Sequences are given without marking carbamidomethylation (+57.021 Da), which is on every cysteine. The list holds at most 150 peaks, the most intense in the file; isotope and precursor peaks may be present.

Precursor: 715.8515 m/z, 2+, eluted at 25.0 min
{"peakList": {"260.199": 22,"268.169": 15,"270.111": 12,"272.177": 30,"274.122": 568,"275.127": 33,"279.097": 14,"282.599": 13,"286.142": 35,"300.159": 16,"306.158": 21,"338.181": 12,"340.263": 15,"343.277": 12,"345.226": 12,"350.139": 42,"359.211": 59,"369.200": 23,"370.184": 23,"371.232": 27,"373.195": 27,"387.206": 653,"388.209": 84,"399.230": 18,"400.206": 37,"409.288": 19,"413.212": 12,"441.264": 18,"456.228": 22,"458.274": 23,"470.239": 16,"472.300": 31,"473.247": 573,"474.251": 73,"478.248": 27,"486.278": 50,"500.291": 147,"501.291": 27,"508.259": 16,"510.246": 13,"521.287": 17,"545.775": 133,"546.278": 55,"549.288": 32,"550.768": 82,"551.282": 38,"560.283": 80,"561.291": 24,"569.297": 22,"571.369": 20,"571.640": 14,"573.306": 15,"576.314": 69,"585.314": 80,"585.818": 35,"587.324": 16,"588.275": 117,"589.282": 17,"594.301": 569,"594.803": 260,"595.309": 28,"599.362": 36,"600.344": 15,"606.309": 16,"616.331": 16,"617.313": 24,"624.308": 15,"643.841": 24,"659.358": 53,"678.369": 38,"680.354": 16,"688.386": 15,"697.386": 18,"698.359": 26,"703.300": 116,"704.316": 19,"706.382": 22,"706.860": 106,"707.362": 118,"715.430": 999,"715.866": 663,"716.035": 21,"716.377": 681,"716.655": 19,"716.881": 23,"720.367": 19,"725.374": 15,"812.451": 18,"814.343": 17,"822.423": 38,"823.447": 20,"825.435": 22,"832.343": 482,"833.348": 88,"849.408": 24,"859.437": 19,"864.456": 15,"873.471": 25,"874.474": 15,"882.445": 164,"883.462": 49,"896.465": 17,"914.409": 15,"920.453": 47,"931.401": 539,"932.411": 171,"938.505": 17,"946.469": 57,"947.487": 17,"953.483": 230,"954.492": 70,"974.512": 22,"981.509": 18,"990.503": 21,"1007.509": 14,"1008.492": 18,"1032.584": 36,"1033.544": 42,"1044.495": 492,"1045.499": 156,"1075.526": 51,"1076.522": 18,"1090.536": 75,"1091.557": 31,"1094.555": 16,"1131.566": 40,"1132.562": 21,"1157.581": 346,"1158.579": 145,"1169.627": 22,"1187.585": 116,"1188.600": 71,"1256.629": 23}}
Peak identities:
- y4, 473.247
- y5 +D, 588.275
- y6 +D, 703.300
- y7 +E, 832.343
- y9 +LV, 1044.495
- y10 +L, 1157.581
- b2 +CL, 274.122
- b3 +L, 387.206
- b4 +L, 500.291
- b5 +V, 599.362
- b3-18, 369.200
- a3, 359.211
- b2 isotope, 275.127
- b3 isotope, 388.209
- y4 isotope, 474.251
- b4 isotope, 501.291
- y5 isotope, 589.282
- y7 isotope, 833.348
- y9 isotope, 1045.499
- y10 isotope, 1158.579
Top candidate: CLLLVEDDPSNR
Conf.: 99%
Not ruled out: none
PTMs: only the fixed ones
Backbone bonds with an ion: 7 of 11
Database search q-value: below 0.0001
Neutral mass: 1429.688 Da

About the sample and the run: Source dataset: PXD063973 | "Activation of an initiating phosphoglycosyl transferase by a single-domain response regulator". Sample from Myxococcus xanthus DK 1622. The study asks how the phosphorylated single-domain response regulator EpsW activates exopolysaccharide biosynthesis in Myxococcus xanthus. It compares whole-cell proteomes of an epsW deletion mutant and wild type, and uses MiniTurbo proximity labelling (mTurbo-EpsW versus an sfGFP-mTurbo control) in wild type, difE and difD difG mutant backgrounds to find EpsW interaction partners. Recorded for this sample: strain: DK1622 background; material: cells. Protease for the digest: trypsin. Acquired on Orbitrap Exploris 480 with HCD.